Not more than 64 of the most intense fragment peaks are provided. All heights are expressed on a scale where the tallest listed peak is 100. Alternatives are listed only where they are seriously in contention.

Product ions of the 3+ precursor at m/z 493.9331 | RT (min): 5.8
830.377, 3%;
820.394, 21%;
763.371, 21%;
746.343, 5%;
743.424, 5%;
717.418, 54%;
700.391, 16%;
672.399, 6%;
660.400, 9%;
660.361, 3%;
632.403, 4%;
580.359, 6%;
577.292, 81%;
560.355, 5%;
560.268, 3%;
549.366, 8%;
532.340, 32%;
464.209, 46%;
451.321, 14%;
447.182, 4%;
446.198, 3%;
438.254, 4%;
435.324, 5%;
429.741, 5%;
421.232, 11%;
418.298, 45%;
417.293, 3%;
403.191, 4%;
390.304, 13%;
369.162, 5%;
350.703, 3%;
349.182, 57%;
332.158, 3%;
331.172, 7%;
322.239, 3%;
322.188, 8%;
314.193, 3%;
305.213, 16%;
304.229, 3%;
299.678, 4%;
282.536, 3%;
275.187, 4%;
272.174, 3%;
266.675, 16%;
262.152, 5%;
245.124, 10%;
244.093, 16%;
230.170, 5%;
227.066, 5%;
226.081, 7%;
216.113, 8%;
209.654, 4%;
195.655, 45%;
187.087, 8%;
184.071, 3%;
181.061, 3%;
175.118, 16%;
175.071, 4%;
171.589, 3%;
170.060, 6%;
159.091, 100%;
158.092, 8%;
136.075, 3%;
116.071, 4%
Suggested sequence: (tmtpro)-INQGWLDSSR - almost certain, 99%
Modifications: a TMTpro tag on the N-terminus
Theoretical neutral mass: 1478.7802 Da
Precursor mass error: -1.9 ppm
Intensity explained: 69%
Bonds covered: 9 of 9
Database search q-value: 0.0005
Source protein: Fermitin family homolog 2 (FERMT2, Q96AC1)
Protein positions: 248-257
Observed mass: 1478.777 Da
Assigned peaks: 158.092 y1-NH3 | 159.091 immonium W | 175.071 int. SS | 175.118 y1 | 245.124 y2-NH3 | 262.152 y2 | 305.213 intact tag | 331.172 y3-H2O | 332.158 y3-NH3 | 349.182 y3 | 390.304 a1 | 418.298 b1 | 446.198 y4-H2O | 447.182 y4-NH3 | 464.209 y4 | 532.340 b2 | 560.268 y5-NH3 | 577.292 y5 | 632.403 a3 | 660.400 b3 | 700.391 b4-NH3 | 717.418 b4 | 746.343 y6-NH3 | 763.371 y6 | 820.394 y7

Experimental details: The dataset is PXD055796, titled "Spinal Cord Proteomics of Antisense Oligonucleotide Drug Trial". The material is from Homo sapiens. Experimental condition: run type: fraction series; material: spinal cord tissue; extract: high-pH reversed-phase peptide fraction; fraction: 87. Digested with trypsin. Fragmentation by HCD; spectra measured on Orbitrap Astral.